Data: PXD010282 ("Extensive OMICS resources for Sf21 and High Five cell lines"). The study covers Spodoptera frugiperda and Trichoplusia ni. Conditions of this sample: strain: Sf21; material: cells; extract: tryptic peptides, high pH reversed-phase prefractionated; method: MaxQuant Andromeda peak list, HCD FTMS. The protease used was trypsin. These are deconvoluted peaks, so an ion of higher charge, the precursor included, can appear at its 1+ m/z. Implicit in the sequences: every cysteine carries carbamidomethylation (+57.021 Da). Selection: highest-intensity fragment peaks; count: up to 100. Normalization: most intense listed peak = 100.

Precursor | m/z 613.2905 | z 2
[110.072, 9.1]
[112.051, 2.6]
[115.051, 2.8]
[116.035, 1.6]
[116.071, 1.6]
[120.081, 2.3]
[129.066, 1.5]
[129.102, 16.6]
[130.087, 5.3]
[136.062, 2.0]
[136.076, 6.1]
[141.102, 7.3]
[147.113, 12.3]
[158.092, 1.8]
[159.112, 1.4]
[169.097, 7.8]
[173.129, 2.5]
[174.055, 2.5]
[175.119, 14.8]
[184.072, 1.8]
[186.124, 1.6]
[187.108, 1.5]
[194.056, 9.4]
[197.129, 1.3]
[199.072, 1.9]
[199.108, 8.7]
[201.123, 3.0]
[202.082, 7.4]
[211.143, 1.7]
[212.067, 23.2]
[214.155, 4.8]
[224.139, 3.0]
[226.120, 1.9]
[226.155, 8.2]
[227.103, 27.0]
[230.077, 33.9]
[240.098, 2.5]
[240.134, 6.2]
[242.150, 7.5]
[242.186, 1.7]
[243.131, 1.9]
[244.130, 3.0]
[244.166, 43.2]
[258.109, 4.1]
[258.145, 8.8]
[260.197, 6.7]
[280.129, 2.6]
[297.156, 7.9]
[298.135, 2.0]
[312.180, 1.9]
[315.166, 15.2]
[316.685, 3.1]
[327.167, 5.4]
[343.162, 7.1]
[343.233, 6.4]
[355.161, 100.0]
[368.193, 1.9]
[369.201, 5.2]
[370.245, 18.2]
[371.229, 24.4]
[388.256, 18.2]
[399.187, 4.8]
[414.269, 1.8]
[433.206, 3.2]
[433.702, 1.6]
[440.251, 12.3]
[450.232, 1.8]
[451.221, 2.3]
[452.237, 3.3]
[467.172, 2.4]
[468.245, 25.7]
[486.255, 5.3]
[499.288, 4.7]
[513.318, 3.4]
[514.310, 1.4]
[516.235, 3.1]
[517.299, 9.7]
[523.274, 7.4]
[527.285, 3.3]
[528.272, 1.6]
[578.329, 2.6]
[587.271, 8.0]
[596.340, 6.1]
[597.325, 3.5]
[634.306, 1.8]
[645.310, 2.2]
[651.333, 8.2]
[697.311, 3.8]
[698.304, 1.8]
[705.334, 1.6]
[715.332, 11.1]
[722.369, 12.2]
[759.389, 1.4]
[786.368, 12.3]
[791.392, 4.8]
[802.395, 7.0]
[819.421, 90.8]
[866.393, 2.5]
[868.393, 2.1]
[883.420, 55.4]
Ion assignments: 819.421 -> y8-CH4SO, 883.420 -> y8, 230.077 -> b2, 212.067 -> b2-H2O, 315.166 -> a3, 175.119 -> y1, 786.368 -> y7, 722.369 -> y7-CH4SO, 715.332 -> y6, 110.072 -> H immonium, 651.333 -> y6-CH4SO, 587.271 -> y5, 297.156 -> int(PAQ), 202.082 -> a2, 523.274 -> y5-CH4SO, 343.162 -> b3, 369.201 -> y3, 452.237 -> y4-CH4SO, 516.235 -> y4, 866.393 -> y8-NH3, 312.180 -> y2, 368.193 -> int(PAQA), 698.304 -> y6-NH3, 158.092 -> y1-NH3, 433.702 -> y8-NH3²⁺, 116.035 -> b1
First choice: (fo)-SNLPAQAM(ox)GHR
Match confidence: 0.90
Other possibilities: none
Modifications: formylation on the N-terminus and oxidation on M8; Formula: C49H80N18O17S; Error: -0.4 ppm; Explained intensity: 39%; Cleavages seen: 10 of 10; Source protein: Large ribosomal subunit protein eL33 (LOC118262915, Q962S9); Position in protein: 139-149; Observed mass: 1224.566 Da